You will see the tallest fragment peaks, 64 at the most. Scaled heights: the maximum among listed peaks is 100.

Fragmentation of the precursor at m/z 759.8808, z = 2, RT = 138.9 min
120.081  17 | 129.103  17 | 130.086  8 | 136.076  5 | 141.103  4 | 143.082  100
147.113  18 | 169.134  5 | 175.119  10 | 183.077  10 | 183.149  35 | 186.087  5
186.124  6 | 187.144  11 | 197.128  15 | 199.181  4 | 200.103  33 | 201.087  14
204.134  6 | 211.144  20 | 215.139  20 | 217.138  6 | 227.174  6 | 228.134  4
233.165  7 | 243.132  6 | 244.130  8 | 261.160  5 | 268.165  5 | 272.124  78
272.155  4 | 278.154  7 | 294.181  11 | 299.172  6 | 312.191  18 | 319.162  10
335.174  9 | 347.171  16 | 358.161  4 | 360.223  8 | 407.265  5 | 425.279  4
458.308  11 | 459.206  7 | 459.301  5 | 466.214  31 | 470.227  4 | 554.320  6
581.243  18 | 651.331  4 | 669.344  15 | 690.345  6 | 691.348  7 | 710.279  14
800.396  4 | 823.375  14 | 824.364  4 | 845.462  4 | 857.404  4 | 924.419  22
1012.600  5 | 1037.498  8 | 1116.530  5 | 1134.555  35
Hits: {"AAELPLTLEDMGMK": "99%"}
Theoretical neutral mass: 1517.7470 Da | Precursor mass error: +0.1 ppm | Share of listed intensity explained: 71% | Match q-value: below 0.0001 | Protein's organism: Proteus mirabilis | Observed mass: 1517.747 Da | Order not shown by the fragments: none
Peak identities: 129.103 y1-H2O | 130.086 y1-NH3 | 143.082 b2 | 147.113 y1 | 183.077 int AE-H2O | 183.149 int LP-CO | 187.144 int LT-CO | 197.128 int LT-H2O | 201.087 int AE | 211.144 int LP | 215.139 int LT | 243.132 int EL | 244.130 a3 | 272.124 b3 | 278.154 y2 | 294.181 int PLT-H2O | 312.191 int PLT | 335.174 y3 | 358.161 int LED | 425.279 int LPLT | 459.206 int TLED | 466.214 y4 | 554.320 int PLTLE | 581.243 y5 | 669.344 int PLTLED | 710.279 y6 | 823.375 y7 | 924.419 y8 | 1037.498 y9 | 1134.555 y10

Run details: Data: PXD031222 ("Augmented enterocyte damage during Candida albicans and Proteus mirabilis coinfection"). The study's record names Candida albicans and Proteus mirabilis HI4320. Experimental condition: strain: HI4320; medium: KBM cell culture medium; treatment: none (unconditioned medium); time: 5 h. Protein digestion was performed with trypsin. Instrument | Q Exactive HF.